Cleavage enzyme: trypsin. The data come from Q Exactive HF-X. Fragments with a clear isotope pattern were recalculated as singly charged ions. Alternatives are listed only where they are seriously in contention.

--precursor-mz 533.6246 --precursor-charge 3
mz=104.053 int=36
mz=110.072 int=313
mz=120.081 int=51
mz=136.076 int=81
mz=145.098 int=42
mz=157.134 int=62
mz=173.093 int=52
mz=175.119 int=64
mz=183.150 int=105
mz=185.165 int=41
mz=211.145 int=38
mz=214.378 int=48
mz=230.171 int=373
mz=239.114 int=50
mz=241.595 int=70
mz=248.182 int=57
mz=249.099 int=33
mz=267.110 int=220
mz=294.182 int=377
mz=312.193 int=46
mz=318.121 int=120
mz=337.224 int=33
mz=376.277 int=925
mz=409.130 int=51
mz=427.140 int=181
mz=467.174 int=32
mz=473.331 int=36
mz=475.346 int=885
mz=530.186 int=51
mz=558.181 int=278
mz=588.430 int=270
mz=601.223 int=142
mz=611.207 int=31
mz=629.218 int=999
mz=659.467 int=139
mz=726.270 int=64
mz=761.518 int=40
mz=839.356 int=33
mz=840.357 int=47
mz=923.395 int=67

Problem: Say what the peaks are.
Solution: y1 +K(+229.16) (376.277); y2 +V (475.346); y3 +L (588.430); y4 +A (659.467); b2 +HE (267.110); b3 +C(+57.02) (427.140); b4 +M (558.181); b5 +A (629.218); b6 +P (726.270); b7 +L (839.356); b2-H2O (249.099); b3-H2O (409.130); b5-H2O (611.207); a2 (239.114); a4 (530.186); a5 (601.223); internal-TA-CO (145.098); internal-TA (173.093); internal-PL-CO (183.150); internal-PL (211.145); internal-PLT-H2O (294.182); internal-PLT (312.193); imm. M (104.053); imm. H (110.072); intact tag (230.171)

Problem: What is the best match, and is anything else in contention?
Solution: HEC(+57.02)MAPLTALVK(+229.16) - 0.99